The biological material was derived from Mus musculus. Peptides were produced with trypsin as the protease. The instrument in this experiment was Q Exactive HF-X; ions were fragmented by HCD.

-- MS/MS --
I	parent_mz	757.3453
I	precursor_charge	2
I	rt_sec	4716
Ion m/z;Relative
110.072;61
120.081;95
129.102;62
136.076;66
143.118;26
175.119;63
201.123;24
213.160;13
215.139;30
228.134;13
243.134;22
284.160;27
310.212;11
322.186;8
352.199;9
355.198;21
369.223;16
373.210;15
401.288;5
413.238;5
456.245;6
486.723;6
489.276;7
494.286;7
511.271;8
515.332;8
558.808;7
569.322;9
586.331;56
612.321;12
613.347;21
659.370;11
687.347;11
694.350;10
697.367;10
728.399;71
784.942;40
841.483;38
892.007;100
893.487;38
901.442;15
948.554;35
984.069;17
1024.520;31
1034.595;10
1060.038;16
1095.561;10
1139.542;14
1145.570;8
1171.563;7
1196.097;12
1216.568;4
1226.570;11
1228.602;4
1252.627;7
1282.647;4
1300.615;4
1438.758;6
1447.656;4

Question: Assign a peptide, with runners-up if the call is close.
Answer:
1. ADTSDMSFEELLR | firm, 99%

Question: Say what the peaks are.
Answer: 120.081: F immonium, 175.119: y1+, 893.487: y7+, 1024.520: y8+, 1139.542: y9+, 1226.570: y10+, 659.370: y5+, 401.288: y3+

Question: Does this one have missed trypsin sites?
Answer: Zero.

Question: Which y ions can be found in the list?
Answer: y1, y3, y5, y7, y8, y9 and y10.

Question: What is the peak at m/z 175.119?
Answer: The ion observed at m/z 175.119 is y1+. It represents the last residue (R), charge 1+.